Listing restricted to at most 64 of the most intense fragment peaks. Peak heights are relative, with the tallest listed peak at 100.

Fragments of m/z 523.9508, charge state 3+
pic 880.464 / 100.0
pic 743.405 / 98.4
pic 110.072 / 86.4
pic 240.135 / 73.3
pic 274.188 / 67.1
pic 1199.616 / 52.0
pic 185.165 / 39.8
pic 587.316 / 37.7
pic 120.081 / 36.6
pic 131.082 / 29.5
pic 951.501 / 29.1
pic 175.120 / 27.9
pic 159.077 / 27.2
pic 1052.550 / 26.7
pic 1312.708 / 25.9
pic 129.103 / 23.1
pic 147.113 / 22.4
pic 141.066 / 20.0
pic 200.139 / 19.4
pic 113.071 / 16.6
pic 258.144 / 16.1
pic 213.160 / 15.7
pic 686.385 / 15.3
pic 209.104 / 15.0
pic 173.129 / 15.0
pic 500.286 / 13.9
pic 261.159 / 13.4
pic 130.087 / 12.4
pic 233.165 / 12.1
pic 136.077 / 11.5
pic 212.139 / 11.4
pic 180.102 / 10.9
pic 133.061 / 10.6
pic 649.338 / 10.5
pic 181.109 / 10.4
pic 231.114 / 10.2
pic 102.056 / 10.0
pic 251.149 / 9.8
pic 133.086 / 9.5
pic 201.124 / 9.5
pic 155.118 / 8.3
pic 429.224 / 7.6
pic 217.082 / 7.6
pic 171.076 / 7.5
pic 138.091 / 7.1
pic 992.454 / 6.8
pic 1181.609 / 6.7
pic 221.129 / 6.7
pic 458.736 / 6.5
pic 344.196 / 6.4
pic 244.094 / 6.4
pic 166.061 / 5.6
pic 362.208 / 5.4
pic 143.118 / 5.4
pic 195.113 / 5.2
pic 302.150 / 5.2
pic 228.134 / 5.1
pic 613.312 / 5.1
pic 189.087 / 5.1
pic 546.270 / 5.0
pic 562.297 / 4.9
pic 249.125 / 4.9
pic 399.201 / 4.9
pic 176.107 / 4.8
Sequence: GTVIFTAHGVSPEVR 99%
Chemical formula: C70H112N20O21
Calculated monoisotopic mass: 1568.8311 Da
Error: -0.3 ppm
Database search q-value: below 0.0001
Precursor neutral mass: 1568.831 Da
Stretches of unproven order: G1-T2, P12-E13
Marked peaks:
102.056	imm E
110.072	imm H
120.081	imm F
131.082	a2
141.066	b2-H2O
159.077	b2
173.129	int. TV-CO
175.120	y1
181.109	int. AH-CO
185.165	int. VI-CO
201.124	int. TV
209.104	int. AH
213.160	int. VI
221.129	int. FT-CO
231.114	int. FT-H2O
233.165	int. IF-CO
240.135	b3-H2O
249.125	int. FT
258.144	b3
261.159	int. IF
274.188	y2
344.196	int. IFT-H2O
362.208	int. IFT
500.286	y4
587.316	y5
686.385	y6
743.405	y7
880.464	y8
951.501	y9
1052.550	y10
1181.609	y11-H2O
1199.616	y11
1312.708	y12

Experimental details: The sample was sourced from Bacillus subtilis subsp. subtilis str. 168. Recorded for this sample: strain: 168. Digestion was done with trypsin. Spectra from Q Exactive.